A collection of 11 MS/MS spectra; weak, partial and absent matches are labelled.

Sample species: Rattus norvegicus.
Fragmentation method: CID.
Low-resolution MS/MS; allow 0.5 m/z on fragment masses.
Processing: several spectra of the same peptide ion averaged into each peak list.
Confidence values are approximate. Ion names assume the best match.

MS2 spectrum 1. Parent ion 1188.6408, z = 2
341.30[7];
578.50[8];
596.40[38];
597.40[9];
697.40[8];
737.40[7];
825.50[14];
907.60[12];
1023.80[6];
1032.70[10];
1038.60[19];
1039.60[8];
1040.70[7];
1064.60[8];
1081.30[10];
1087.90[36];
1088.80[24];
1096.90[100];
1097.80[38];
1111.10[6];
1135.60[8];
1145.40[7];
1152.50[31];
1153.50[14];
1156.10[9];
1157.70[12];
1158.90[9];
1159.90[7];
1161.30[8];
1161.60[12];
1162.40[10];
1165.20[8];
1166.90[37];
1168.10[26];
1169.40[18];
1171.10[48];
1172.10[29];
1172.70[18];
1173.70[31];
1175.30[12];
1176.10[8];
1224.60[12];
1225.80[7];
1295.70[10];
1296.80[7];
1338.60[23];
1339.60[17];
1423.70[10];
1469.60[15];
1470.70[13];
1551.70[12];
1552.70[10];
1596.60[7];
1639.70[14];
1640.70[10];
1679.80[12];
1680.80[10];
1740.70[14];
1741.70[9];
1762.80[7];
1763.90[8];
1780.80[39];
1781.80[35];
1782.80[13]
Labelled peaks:
  341.30 y3
  596.40 y6
  697.40 y7
  825.50 y9
  1081.30 y11
  1152.50 y12
  1338.60 y13
  1469.60 y14
  1639.70 y16
  1740.70 y17
  1032.70 y20 2+
  1096.90 y21 2+
  1145.40 y22 2+
  737.40 b7
  907.60 b9
  1038.60 b10
  1224.60 b11
  1295.70 b12
  1423.70 b13
  1551.70 b14
  1679.80 b16
  1780.80 b17
  1064.60 y11-NH3
  1135.60 y12-NH3
  1762.80 b17-H2O
  597.40 y6 isotope
  1039.60 b10 isotope
  1153.50 y12 isotope
  1296.80 b12 isotope
  1339.60 y13 isotope
  1470.70 y14 isotope
  1552.70 b14 isotope
  1640.70 y16 isotope
  1680.80 b16 isotope
  1741.70 y17 isotope
  1781.80 b17 isotope
Top candidate: SPKPLLTGLMWAQQGATPGTPPK
Reliability: confident, 99%
From protein: Mannosyl-oligosaccharide glucosidase (Mogs, O88941)

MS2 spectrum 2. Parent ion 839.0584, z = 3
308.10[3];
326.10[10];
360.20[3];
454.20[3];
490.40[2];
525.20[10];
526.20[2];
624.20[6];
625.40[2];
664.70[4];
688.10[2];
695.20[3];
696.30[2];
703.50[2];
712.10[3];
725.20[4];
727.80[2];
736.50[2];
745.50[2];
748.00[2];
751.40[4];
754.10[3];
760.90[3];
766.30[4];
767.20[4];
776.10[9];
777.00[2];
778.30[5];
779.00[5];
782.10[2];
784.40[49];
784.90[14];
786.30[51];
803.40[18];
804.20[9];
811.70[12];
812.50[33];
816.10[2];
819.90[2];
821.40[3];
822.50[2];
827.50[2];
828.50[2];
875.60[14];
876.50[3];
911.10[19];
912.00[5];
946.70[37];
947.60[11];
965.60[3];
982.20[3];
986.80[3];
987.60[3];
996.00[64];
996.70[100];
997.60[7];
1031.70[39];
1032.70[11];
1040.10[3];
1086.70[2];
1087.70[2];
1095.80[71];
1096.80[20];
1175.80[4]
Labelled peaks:
  326.10 y2
  454.20 y3
  525.20 y4
  624.20 y5
  695.20 y6
  766.30 y7
  965.60 y9
  712.10 b12 2+
  776.10 b13 2+
  811.70 b14 2+
  875.60 b15 2+
  911.10 b16 2+
  946.70 b17 2+
  996.00 b18 2+
  1031.70 b19 2+
  1095.80 b20 2+
  1175.80 b21 2+
  784.40 b21 3+
  308.10 y2-H2O
  526.20 y4 isotope
Top candidate: TVHQNSIFHC[Carbamidomethyl]PTQAQAAVAQC[Carbamidomethyl]F
Reliability: probable, 90%
From protein: Kynurenine--oxoglutarate transaminase 1 (Kyat1, Q08415)

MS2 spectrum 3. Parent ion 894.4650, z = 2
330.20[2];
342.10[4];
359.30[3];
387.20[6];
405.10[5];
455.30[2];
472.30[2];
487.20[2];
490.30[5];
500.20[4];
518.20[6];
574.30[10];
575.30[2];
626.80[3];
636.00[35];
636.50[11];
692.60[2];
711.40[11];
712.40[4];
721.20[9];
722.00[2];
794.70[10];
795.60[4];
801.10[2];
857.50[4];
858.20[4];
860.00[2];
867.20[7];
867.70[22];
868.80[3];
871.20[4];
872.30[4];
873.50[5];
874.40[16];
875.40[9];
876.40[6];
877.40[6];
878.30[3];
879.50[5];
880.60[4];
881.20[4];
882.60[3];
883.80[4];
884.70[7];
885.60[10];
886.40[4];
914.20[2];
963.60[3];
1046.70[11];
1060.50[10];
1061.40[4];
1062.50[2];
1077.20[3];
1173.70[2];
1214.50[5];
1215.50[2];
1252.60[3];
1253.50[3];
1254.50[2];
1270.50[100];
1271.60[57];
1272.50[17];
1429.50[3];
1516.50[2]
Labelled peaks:
  359.30 y3
  487.20 y4
  574.30 y5
  711.40 y6
  874.40 y7
  1060.50 y8
  1173.70 y9
  1270.50 y10
  636.00 y10 2+
  721.20 y12 2+
  794.70 y13 2+
  405.10 b4
  518.20 b5
  1214.50 b10
  342.10 y3-NH3
  857.50 y7-NH3
  1252.60 y10-H2O
  330.20 b3-H2O
  387.20 b4-H2O
  500.20 b5-H2O
  490.30 a5
  885.60 precursor-H2O 2+
  575.30 y5 isotope
  712.40 y6 isotope
  875.40 y7 isotope
  1061.40 y8 isotope
  1215.50 b10 isotope
  1271.60 y10 isotope
Top candidate: SLFGIPLWYHSQSPR
Reliability: confident, 99%

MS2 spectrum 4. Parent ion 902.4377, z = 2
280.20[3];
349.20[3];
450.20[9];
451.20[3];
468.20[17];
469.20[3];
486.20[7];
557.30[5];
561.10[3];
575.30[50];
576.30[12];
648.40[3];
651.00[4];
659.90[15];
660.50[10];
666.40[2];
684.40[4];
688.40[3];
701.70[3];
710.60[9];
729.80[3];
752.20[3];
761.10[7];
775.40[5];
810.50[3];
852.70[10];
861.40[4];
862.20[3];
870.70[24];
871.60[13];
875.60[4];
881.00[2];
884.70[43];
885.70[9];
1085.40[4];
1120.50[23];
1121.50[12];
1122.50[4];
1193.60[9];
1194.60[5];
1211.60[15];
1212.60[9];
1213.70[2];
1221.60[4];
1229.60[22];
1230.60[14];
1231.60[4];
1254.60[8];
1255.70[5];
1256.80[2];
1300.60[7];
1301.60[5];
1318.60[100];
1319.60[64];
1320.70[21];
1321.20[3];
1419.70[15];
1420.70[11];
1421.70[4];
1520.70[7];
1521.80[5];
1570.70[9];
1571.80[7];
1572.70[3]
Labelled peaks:
  349.20 y3
  575.30 y5
  688.40 y6
  775.40 y7
  1120.50 y10
  1221.60 y11
  1318.60 y12
  659.90 y12 2+
  1419.70 y13
  710.60 y13 2+
  1520.70 y14
  810.50 y15 2+
  486.20 b5
  684.40 b7
  1229.60 b12
  1570.70 b15
  557.30 y5-H2O
  1300.60 y12-H2O
  468.20 b5-H2O
  666.40 b7-H2O
  1211.60 b12-H2O
  576.30 y5 isotope
  1121.50 y10 isotope
  1212.60 b12-H2O isotope
  1230.60 b12 isotope
  1319.60 y12 isotope
  1420.70 y13 isotope
  1521.80 y14 isotope
  1571.80 b15 isotope
Top candidate: SPVTTPTPTM[Oxidation]SLPEDSK
Reliability: confident, 99%
From protein: Lipopolysaccharide-binding protein (Lbp, Q63313)

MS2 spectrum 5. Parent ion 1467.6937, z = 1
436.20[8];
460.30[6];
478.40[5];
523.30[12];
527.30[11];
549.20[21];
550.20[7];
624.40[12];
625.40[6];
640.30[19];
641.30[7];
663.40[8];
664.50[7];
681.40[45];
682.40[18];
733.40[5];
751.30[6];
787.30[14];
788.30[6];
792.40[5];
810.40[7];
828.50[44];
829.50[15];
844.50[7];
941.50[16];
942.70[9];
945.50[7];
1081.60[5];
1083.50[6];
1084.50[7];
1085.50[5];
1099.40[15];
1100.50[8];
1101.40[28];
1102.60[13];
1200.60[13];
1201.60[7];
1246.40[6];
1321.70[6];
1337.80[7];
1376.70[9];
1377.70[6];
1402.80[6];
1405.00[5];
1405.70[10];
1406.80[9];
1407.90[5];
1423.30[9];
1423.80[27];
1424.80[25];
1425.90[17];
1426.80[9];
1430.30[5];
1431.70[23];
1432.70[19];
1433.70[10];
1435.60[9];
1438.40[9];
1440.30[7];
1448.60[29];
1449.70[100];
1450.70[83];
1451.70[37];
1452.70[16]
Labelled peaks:
  523.30 y5
  624.40 y6
  681.40 y7
  828.50 y8
  941.50 y9
  1101.40 y10
  1200.60 y11
  527.30 b5
  640.30 b6
  787.30 b7
  945.50 b9
  663.40 y7-H2O
  1449.70 precursor-H2O
  625.40 y6 isotope
  641.30 b6 isotope
  682.40 y7 isotope
  788.30 b7 isotope
  829.50 y8 isotope
  1102.60 y10 isotope
  1201.60 y11 isotope
Top candidate: Q[Gln->pyro-Glu]GVVC[Carbamidomethyl]IFGTGDFGK
Reliability: confident, 99%
From protein: Metalloreductase STEAP4 (Steap4, Q4V8K1)

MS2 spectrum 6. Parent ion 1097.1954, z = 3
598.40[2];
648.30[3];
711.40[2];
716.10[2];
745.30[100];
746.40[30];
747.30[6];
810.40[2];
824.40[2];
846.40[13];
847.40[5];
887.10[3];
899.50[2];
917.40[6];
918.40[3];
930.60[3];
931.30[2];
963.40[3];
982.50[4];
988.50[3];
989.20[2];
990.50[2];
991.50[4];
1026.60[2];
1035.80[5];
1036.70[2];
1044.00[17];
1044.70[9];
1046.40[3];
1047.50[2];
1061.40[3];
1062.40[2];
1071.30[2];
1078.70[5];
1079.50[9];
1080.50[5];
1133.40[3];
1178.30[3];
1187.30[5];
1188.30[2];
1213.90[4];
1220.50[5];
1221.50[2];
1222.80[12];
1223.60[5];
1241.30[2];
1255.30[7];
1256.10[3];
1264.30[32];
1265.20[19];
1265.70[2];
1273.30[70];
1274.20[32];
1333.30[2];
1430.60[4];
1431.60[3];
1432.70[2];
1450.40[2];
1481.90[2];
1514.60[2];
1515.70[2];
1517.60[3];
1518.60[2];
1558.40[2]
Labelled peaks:
  648.30 y5
  745.30 y6
  846.40 y7
  917.40 y8
  1046.40 y9
  1133.40 y10
  1220.50 y11
  1430.60 y13
  1517.60 y14
  1333.30 y25 2+
  598.40 b12 2+
  887.10 b17 2+
  930.60 b18 2+
  1079.50 b21 2+
  1187.30 b23 2+
  1222.80 b24 2+
  1273.30 b25 2+
  1514.60 b29 2+
  1264.30 b25-H2O 2+
  746.40 y6 isotope
  847.40 y7 isotope
  918.40 y8 isotope
  1047.50 y9 isotope
  1221.50 y11 isotope
  1431.60 y13 isotope
  1518.60 y14 isotope
Top candidate: VIDPVTGKPC[Carbamidomethyl]AGTAYLESPLSSEATPPC[Carbamidomethyl]ESR
Reliability: confident, 99%

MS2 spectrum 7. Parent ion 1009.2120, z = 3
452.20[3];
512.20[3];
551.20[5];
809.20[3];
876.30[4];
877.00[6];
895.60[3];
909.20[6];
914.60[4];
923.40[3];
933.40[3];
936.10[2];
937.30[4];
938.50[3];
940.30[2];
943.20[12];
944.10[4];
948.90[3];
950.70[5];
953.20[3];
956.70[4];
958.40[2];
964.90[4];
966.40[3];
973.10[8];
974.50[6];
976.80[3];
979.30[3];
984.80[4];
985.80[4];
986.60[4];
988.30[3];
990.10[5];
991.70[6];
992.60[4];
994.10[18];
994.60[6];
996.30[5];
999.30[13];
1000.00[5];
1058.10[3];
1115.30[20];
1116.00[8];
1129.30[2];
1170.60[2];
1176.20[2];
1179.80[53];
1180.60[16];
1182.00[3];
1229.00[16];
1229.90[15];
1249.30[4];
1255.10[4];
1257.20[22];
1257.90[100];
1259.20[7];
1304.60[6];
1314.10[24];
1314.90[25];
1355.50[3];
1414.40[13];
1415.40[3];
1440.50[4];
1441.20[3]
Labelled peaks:
  1314.90 y11
  909.20 y16 2+
  994.10 y18 2+
  1058.10 y19 2+
  1115.30 y20 2+
  1179.80 y21 2+
  1229.00 y22 2+
  1257.90 y23 2+
  1314.10 y24 2+
  1414.40 y26 2+
  943.20 y26 3+
  512.20 b5
  1440.50 b27 2+
Top candidate: VVSILGVENQAVSLAAC[Carbamidomethyl]HLLQVMFDALK
Reliability: probable, 90%
From protein: Protein unc-45 homolog A (Unc45a, Q32PZ3)

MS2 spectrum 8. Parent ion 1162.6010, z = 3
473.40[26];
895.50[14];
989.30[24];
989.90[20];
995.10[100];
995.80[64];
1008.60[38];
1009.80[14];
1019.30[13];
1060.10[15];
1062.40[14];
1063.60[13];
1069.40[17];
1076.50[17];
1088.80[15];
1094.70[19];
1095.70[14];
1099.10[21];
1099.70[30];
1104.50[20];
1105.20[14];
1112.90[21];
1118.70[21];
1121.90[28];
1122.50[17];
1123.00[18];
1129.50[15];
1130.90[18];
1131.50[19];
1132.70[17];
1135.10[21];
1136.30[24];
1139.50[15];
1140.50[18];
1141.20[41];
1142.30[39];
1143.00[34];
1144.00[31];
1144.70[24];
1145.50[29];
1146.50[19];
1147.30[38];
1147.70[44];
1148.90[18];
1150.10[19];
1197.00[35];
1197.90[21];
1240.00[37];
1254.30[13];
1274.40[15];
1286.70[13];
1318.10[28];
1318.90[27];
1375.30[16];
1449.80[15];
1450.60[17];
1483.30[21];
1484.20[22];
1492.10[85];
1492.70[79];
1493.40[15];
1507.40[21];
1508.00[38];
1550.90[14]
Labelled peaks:
  473.40 y4
  895.50 y8
  1008.60 y9
  1449.80 y13
  1550.90 y14
  1197.00 y23 2+
  1254.30 y24 2+
  1318.10 y26 2+
  1492.10 y29 2+
  995.10 y29 3+
  1094.70 b11
  1019.30 b21 2+
  1240.00 b25 2+
  1507.40 b30 2+
  1076.50 b11-H2O or y20 2+
  1095.70 b11 isotope
Top candidate: SSESIPHLGADAGLHAALHATVVQDLGLHDGIQR
Reliability: probable, 90%
From protein: Bifunctional heparan sulfate N-deacetylase/N-sulfotransferase 1 (Ndst1, Q02353)

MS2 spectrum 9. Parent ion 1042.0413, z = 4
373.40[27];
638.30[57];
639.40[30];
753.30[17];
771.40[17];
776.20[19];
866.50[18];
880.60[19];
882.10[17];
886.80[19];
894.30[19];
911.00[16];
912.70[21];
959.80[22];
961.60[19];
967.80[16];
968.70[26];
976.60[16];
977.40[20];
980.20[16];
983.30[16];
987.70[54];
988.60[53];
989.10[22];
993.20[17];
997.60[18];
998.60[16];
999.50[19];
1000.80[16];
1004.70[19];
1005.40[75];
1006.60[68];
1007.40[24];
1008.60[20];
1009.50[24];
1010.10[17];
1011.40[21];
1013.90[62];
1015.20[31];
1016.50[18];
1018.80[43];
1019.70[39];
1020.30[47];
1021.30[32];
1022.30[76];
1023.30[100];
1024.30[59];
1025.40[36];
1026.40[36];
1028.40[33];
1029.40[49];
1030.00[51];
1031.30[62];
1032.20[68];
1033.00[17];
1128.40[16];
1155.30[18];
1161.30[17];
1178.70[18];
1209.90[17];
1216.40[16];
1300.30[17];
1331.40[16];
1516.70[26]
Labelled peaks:
  980.20 y18 2+
  1023.30 y19 2+
  1011.40 b19 2+
Top candidate: SAQFGLHPWLPSAM[Oxidation]EGPTPVSALLHSSTMVVAGIFLMIR
Reliability: unlikely, 35%
Next best: SAQFGLHPWLPSAMEGPTPVSALLHSSTM[Oxidation]VVAGIFLMIR [unlikely, 25%]
The fragments leave the site open.

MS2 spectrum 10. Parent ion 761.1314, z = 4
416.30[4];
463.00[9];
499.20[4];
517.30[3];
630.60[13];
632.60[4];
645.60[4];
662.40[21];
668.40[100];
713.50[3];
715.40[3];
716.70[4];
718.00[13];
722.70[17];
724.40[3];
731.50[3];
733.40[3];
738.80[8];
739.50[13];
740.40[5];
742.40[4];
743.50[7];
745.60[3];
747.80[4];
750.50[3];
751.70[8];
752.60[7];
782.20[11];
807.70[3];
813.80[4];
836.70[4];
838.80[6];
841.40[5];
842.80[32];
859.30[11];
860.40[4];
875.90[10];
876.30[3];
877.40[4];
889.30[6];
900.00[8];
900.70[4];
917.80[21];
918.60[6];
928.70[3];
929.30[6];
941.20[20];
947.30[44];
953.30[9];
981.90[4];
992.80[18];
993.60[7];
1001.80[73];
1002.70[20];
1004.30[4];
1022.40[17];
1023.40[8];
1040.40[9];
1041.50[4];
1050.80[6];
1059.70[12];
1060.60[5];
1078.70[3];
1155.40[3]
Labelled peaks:
  416.30 y4
  739.50 y7
  463.00 y9 2+
  782.20 y14 2+
  917.80 y17 2+
  953.30 y18 2+
  1001.80 y19 2+
  668.40 y19 3+
  722.70 y20 3+
  751.70 y21 3+
  842.80 y24 3+
  517.30 b5
  733.40 b7
  877.40 b9
  1040.40 b10
  1059.70 b20 2+
  499.20 b5-H2O
  715.40 b7-H2O
  859.30 b9-H2O
  1022.40 b10-H2O
  860.40 b9-H2O isotope
  1023.40 b10-H2O isotope
  1041.50 b10 isotope
Top candidate: VGTC[Carbamidomethyl]VSEGSYPAGTLSWHLDGKPLIPDGK
Reliability: confident, 99%
From protein: Advanced glycosylation end product-specific receptor (Ager, Q63495)

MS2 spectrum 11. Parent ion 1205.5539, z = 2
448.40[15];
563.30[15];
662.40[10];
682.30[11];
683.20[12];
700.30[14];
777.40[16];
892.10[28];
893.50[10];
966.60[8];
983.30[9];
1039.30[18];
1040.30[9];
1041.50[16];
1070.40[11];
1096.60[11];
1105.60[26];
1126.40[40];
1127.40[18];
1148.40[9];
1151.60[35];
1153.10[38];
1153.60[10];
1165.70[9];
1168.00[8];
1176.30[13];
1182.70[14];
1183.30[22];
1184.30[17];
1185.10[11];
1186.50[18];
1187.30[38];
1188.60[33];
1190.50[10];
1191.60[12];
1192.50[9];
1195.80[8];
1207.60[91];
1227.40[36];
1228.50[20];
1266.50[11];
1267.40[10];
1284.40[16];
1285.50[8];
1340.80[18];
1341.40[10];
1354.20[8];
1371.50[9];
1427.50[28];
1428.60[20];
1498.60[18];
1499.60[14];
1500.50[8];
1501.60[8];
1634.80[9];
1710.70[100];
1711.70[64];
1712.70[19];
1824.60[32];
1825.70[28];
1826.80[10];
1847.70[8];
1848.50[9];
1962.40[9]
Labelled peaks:
  563.30 y5
  777.40 y7
  892.10 y8
  1039.30 y9
  1126.40 y10
  1227.40 y11
  1427.50 y13
  1498.60 y14
  1710.70 y16
  1824.60 y17
  1041.50 y20 2+
  1105.60 y21 2+
  700.30 b7
  983.30 b10
  1070.40 b11
  1183.30 b12
  1284.40 b13
  1371.50 b14
  1847.70 b18
  1153.10 y22-H2O 2+
  682.30 b7-H2O
  683.20 b7-NH3
  1266.50 b13-H2O
  1501.60 b15-NH3
  1040.30 y9 isotope
  1127.40 y10 isotope
  1184.30 b12 isotope
  1228.50 y11 isotope
  1267.40 b13-H2O isotope
  1285.50 b13 isotope
  1428.60 y13 isotope
  1499.60 y14 isotope
  1711.70 y16 isotope
  1825.70 y17 isotope
  1848.50 b18 isotope
Top candidate: SLQGSLNPDASLTSFDDVDSGER
Reliability: confident, 99%